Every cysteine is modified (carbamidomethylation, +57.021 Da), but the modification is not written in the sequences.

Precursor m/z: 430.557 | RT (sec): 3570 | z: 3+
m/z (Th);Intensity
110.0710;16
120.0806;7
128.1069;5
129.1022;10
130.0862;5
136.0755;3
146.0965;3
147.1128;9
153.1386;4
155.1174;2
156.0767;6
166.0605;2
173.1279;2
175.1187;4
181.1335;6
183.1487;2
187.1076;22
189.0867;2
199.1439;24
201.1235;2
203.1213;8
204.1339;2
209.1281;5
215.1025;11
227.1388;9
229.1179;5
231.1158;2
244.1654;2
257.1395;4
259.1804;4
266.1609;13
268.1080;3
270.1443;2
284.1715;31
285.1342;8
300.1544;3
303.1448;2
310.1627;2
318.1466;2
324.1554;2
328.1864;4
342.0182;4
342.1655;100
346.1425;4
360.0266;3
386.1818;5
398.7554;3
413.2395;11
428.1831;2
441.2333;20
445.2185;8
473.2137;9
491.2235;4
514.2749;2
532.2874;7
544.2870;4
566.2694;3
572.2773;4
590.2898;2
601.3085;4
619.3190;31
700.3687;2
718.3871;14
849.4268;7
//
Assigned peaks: y(1) = 147.1128 | y(2) = 284.1715 | y(4) = 532.2874 | y(5) = 619.3190 | y(5)++ = 310.1627 | y(6) = 718.3871 | y(7) = 849.4268 | b(2) = 227.1388 | b(3) = 342.1655 | b(4) = 441.2333 | b(5) = 572.2773 | y(1)-H2O = 129.1022 | y(1)-NH3 = 130.0862 | y(2)-H2O = 266.1609 | y(4)-H2O = 514.2749 | y(5)-H2O = 601.3085 | b(2)-H2O = 209.1281 | b(3)-H2O = 324.1554 | a(2) = 199.1439 | a(4) = 413.2395 | internal-VS = 187.1076 | internal-ST = 189.0867 | internal-LD-CO = 201.1235 | internal-VM-CO = 203.1213 | internal-DV = 215.1025 | internal-LD = 229.1179 | internal-VM = 231.1158 | internal-FH-CO = 257.1395 | internal-FH = 285.1342 | internal-MVS = 318.1466 | internal-LDV = 328.1864 | internal-DVM = 346.1425 | internal-TFH = 386.1818 | internal-STFH = 473.2137 | imm(H) = 110.0710 | imm(F) = 120.0806
Match: [Acetyl]-ALDVMVSTFHK
Confidence: 0.99
Mods: acetylation on the N-terminus | Intensity explained: 83% | Cleavages seen: 8 of 10 | From protein: Protein S100-A4 (S100A4, P26447) | Organism: Homo sapiens | Measured neutral mass: 1288.649 Da | Order not fixed by the main ion series: A1-L2, T8-F9

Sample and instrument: Sample source (organism): Homo sapiens. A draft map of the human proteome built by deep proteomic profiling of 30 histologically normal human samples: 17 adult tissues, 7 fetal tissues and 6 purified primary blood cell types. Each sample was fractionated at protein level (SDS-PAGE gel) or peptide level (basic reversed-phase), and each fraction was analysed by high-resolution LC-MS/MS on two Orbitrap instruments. The sample: clinical group: histologically normal; time: adult; material: B cells; extract: SDS-PAGE gel protein fractionation; method: gel fractionation, LTQ Orbitrap Elite; fraction: 24. Peptides were produced with trypsin as the protease. Spectra were acquired by HCD fragmentation.